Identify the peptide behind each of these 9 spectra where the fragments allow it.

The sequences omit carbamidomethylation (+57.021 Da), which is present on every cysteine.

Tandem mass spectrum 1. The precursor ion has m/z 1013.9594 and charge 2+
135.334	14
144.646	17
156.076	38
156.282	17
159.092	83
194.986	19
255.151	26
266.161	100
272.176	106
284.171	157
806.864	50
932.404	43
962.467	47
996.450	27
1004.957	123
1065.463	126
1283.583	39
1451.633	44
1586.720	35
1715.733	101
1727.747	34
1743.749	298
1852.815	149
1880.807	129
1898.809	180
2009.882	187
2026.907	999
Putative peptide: WLDSNQLADKEEYEHK with a sodium ion in place of a proton (+21.982 Da) (unlocalised) (40%); or anything else (60%)
Peak assignments: 159.092 imm(W), 266.161 y2-H2O+, 272.176 a2+, 284.171 y2+, 806.864 y13++, 1004.957 precursor-H2O++, 1065.463 b9+, 1283.583 y10+, 1451.633 b12+, 1727.747 y14+, 1743.749 b14+, 1852.815 a15+, 1880.807 b15+, 2026.907 precursor+

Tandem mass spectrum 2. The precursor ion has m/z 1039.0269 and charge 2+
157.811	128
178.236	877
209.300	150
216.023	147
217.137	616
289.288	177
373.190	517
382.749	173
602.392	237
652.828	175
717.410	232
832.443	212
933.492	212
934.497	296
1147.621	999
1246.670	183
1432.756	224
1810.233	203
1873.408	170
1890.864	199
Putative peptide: MIQASNGEVTITN(deam)DGATILK (90%)
Modified residues: deamidation on N13
Monoisotopic mass: 2076.0409 Da
Bonds covered: 7 of 19
Residues the ladder does not order: M1-Q3, A4-N6, G7-V9, T10-I11, G15-K20
Peak assignments: 217.137 a2+, 373.190 b3+, 602.392 y6+, 717.410 y7+, 832.443 y8+, 933.492 y9+, 1147.621 y11+, 1432.756 y14+

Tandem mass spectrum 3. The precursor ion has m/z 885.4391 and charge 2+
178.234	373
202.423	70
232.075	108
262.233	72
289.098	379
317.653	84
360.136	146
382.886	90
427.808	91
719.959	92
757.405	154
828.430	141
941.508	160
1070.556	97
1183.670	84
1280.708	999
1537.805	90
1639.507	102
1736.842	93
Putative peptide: CAGAEPLELAGSAAAGPAR with an M+1 precursor (90%)
Modified residues: only the fixed ones
Monoisotopic mass: 1767.8574 Da
Bonds covered: 8 of 18
Residues the ladder does not order: C1-A2, P6-L7, G11-R19
Peak assignments: 232.075 b2+, 289.098 b3+, 360.136 b4+, 757.405 y9+, 828.430 y10+, 941.508 y11+, 1070.556 y12+, 1280.708 y14+, 1537.805 y17+

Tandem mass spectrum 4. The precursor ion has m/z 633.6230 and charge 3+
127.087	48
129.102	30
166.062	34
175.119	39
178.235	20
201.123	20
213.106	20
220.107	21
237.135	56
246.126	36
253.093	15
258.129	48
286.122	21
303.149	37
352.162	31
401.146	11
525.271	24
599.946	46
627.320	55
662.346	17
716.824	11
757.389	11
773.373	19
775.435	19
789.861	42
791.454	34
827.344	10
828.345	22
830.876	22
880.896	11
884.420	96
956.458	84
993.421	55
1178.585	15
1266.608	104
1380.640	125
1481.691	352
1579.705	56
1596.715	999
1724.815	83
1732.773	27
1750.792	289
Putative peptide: MK(carb)DTDSEEEIREAFR (80%); or (carb)-MKDTDSEEEIREAFR (5%)
These differ only in where the modification sits.
Peak assignments for the leading candidate: 175.119 y1+, 286.122 b2-NH3+, 303.149 b2+, 401.146 b3-NH3+, 525.271 y8++, 789.861 y13-H2O++, 791.454 y6+, 884.420 y14++, 1178.585 y9+, 1380.640 y11+, 1481.691 y12+, 1596.715 y13+, 1750.792 y14-NH3+

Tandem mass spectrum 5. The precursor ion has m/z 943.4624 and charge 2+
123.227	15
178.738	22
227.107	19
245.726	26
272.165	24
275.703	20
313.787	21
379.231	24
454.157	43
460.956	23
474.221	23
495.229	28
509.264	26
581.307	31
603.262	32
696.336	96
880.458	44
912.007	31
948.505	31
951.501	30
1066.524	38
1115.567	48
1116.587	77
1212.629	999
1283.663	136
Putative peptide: ESDTGLAPPALW(ox)DLAADK (30%); or ESDTGLAPP(ox)ALWDLAADK (5%); or anything else (65%)
These differ only in where the modification sits.
Peak assignments for the leading candidate: 581.307 PPALW(ox) internal, 603.262 b6+, 696.336 PPALW(ox)D internal, 1115.567 y10+, 1212.629 y11+, 1283.663 y12+

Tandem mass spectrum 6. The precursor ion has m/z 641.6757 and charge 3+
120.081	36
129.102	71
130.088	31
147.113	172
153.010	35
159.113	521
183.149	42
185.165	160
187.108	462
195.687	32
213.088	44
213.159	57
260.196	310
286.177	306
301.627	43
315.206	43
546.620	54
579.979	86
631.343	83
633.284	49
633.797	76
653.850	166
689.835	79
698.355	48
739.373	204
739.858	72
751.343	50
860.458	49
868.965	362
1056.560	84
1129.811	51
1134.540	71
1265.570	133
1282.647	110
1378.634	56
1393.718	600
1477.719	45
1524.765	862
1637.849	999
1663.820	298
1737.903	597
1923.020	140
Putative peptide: SVVLMSHLGRPDGQAN(deam)LK (95%)
Modified residues: deamidation on N16
Monoisotopic mass: 1922.0044 Da
Bonds covered: 10 of 17
Residues the ladder does not order: S1-V2, H7-L8, G9-D12, G13-Q14, A15-N16
Peak assignments: 129.102 y1-H2O+, 130.088 y1-NH3+, 147.113 y1+, 159.113 a2+, 185.165 VL-CO internal, 187.108 b2+, 213.088 PD internal, 213.159 VL internal, 260.196 y2+, 286.177 b3+, 546.620 y15+++, 631.343 y6+, 653.850 y12++, 739.373 b14++, 860.458 y16-NH3++, 868.965 y16++, 1056.560 y10+, 1393.718 y13+, 1524.765 y14+, 1637.849 y15+, 1663.820 b16+, 1923.020 precursor+

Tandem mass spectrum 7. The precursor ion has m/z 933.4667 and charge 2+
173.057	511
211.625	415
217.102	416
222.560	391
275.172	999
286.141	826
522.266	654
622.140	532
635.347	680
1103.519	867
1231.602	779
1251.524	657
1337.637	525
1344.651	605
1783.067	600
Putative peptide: (carb)-EIVHLQAGQCGNQIGAK (20%); or (carb)-EIVHIQAGQCGNQIGAK (20%); or anything else (60%)
The sequence fits with Ile and with Leu.
Peak assignments for the leading candidate: 173.057 b1+, 275.172 y3+, 286.141 b2+, 522.266 b4+, 635.347 b5+, 1103.519 y11+, 1231.602 y12+, 1344.651 y13+

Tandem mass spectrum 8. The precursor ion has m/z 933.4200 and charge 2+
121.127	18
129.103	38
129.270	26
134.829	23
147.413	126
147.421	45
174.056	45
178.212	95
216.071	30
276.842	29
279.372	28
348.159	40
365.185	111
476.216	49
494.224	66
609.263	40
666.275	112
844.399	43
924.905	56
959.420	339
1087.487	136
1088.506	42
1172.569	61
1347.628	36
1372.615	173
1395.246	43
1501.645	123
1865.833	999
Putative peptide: RMGAEVEADQLGDEW(diox)K (40%); or anything else (60%)
Peak assignments: 129.103 y1-H2O+, 348.159 y2-NH3+, 365.185 y2+, 476.216 y3-H2O+, 494.224 y3+, 609.263 y4+, 666.275 y5+, 844.399 b8+, 924.905 precursor-NH3++, 959.420 b9+, 1087.487 b10+, 1372.615 b13+, 1501.645 b14+, 1865.833 precursor+

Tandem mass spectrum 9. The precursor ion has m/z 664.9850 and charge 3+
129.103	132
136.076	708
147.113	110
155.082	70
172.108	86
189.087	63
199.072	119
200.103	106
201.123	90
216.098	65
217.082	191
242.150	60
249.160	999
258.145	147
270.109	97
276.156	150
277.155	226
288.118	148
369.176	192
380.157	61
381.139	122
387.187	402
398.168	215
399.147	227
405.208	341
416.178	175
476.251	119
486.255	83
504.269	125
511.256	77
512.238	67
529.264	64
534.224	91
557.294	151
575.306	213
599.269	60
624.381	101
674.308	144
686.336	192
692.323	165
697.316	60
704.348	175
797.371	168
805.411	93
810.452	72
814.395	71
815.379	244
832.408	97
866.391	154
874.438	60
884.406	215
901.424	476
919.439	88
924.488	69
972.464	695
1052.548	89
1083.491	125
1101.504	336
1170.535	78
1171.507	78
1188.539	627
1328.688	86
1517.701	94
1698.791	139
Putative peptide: no peptide assigned

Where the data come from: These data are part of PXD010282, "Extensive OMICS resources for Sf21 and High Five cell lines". The study covers Spodoptera frugiperda and Trichoplusia ni. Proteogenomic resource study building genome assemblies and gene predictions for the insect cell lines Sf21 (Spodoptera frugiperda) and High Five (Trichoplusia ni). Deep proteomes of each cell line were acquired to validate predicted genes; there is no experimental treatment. The sample was digested using trypsin. Processing: isotope clusters collapsed and converted to charge 1; other peaks left as measured.